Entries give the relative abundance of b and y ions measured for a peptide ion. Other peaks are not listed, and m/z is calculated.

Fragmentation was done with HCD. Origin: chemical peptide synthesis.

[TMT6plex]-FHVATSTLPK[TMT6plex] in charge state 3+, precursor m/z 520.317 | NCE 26
237.168 17 y2++
257.652 2 b2++
293.710 2 y3++
307.187 6 b3++
342.705 11 b4++
376.276 5 y1
393.229 16 b5++
436.745 5 b6++
473.328 100 y2
487.269 9 b7++
514.298 9 b2
543.811 2 b8++
586.413 7 y3
613.366 4 b3
684.403 5 b4
687.460 4 y4
774.492 4 y5
785.451 3 b5
875.540 4 y6
946.577 1 y7
973.530 2 b7
1086.615 2 b8

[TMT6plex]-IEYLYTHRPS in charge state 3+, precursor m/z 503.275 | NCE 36
203.103 8 y2
248.635 17 y4++
299.159 13 y5++
343.254 18 b1
359.204 15 y3
380.690 6 y6++
472.297 100 b2
496.263 40 y4
597.310 59 y5
635.360 97 b3
748.444 39 b4
760.374 36 y6
873.458 3 y7
911.508 4 b5

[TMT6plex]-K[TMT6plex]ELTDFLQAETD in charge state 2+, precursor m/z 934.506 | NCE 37
134.045 10 y1
235.092 20 y2
587.428 10 b1
596.853 100 b6++
653.395 56 b7++
716.471 10 b2
717.424 51 b8++
752.942 10 b9++
817.464 2 b10++
829.555 5 b3
930.602 2 b4
1045.629 29 b5
1192.698 15 b6
1305.782 10 b7
1433.840 2 b8

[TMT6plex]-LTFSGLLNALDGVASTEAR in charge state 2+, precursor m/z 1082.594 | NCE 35
175.119 12 y1
246.156 20 y2
343.254 29 b1
375.199 2 y3
444.302 21 b2
476.246 3 y4
563.278 5 y5
591.370 14 b3
634.315 7 y6
678.402 15 b4
733.384 2 y7
735.424 19 b5
790.405 100 y8
848.508 28 b6
905.432 9 y9
961.592 18 b7
1018.516 8 y10
1075.635 15 b8
1089.553 10 y11
1146.672 13 b9
1203.596 17 y12
1259.756 6 b10
1316.680 13 y13
1374.783 26 b11
1429.765 4 y14
1431.804 4 b12
1486.786 14 y15
1530.873 5 b13
1573.818 16 y16
1601.910 3 b14
1720.886 11 y17
1821.934 18 y18
1919.032 2 b17
1990.069 3 b18

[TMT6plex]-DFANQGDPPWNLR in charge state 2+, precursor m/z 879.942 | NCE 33
175.119 3 y1
288.203 1 y2
345.197 9 b1
492.266 5 b2
563.303 6 b3
677.346 5 b4
685.378 1 y5
782.431 100 y6
805.404 4 b5
862.426 2 b6
977.453 58 b7

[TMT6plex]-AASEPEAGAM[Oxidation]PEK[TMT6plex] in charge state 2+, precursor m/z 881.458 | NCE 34
301.207 32 b1
372.244 29 b2
376.276 37 y1
459.276 26 b3
505.318 1 y2
587.802 5 y9++
588.319 100 b4
602.371 71 y3
749.406 4 y4
814.414 18 b6
820.444 2 y5
877.465 6 y6
885.452 16 b7
942.473 9 b8
948.502 5 y7
1013.510 18 b9
1160.546 7 b10
1174.598 15 y9
1303.640 1 y10
1386.641 2 b12
1461.709 1 y12

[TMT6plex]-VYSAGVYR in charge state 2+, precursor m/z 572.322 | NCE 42
175.119 86 y1
329.239 51 b1
338.182 15 y2
492.302 23 b2
494.272 7 y4
565.309 9 y5
579.334 32 b3
650.371 22 b4
652.341 17 y6
707.393 100 b5
806.461 17 b6
815.405 31 y7

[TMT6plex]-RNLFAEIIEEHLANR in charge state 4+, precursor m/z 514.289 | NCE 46
175.119 20 y1
193.639 3 b1++
250.661 5 b2++
289.162 4 y2
305.675 6 y5++
307.203 3 b3++
360.199 31 y3
380.737 10 b4++
386.271 2 b1
416.256 16 b5++
473.283 37 y4
480.777 100 b6++
500.314 1 b2
537.319 24 b7++
593.861 7 b8++
610.342 12 y5
613.398 2 b3
658.382 6 b9++
721.375 2 y12++
722.904 2 b10++
739.385 5 y6
760.467 4 b4
831.504 5 b5
868.427 5 y7
960.546 34 b6
981.511 2 y8
1073.630 7 b7

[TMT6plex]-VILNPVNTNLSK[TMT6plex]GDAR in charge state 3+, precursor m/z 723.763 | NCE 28
175.119 3 y1
246.156 100 y2
329.239 12 b1
431.751 1 y6++
442.323 7 b2
555.407 5 b3
652.860 2 y10++
669.450 12 b4
750.920 5 y12++
807.942 2 y13++
864.484 3 y14++
921.026 5 y15++
962.567 36 b14++
998.086 2 b15++